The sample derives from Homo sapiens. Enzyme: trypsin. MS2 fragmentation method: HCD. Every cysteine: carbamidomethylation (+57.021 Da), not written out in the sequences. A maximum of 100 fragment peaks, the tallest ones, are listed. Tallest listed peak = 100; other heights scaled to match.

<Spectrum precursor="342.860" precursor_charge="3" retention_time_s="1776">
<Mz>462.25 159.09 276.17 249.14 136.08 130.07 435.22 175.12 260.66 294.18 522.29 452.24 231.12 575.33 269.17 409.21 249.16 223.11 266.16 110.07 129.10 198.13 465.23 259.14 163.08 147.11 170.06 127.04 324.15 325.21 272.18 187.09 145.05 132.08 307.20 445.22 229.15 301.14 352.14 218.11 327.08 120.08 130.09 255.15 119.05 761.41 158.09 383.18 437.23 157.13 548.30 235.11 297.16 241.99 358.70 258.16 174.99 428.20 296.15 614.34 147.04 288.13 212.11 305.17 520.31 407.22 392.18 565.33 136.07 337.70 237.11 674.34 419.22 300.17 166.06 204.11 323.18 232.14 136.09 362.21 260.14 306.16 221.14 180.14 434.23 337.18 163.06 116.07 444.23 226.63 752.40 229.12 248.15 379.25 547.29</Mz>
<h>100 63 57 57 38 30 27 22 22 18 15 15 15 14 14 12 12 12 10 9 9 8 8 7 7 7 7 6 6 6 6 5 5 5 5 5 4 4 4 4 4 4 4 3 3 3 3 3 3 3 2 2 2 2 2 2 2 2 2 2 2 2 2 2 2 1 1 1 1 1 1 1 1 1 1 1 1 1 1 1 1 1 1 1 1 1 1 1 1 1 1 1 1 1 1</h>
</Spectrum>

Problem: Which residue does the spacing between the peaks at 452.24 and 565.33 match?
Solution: A difference of 113.09 is observed; it matches leucine or isoleucine (L/I), residue mass 113.08.

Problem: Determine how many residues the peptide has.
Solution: 7 residues in total.

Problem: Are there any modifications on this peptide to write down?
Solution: None.

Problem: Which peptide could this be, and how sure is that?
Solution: KHWLWTR
ID confidence: 0.99
Close rivals: none in contention

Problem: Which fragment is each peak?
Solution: 462.25: y3, 159.09: imm. W, 276.17: y2, 249.14: b2-NH3, 435.22: b3-NH3, 175.12: y1, 452.24: b3, 575.33: y4, 223.11: y3-NH3++, 266.16: b2, 110.07: imm. H, 259.14: y2-NH3, 324.15: internal HW, 272.18: internal WL-CO, 445.22: y3-NH3, 218.11: b3-NH3++, 761.41: y5, 158.09: y1-NH3, 548.30: b4-NH3, 258.16: y2-H2O, 296.15: internal HW-CO, 288.13: internal WT, 565.33: b4, 300.17: internal WL, 260.14: internal WT-CO, 434.23: b3-H2O, 337.18: precursor-NH3+++, 444.23: y3-H2O, 226.63: b3++, 248.15: b2-H2O

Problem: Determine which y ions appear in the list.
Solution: y1, y2, y3, y4 and y5.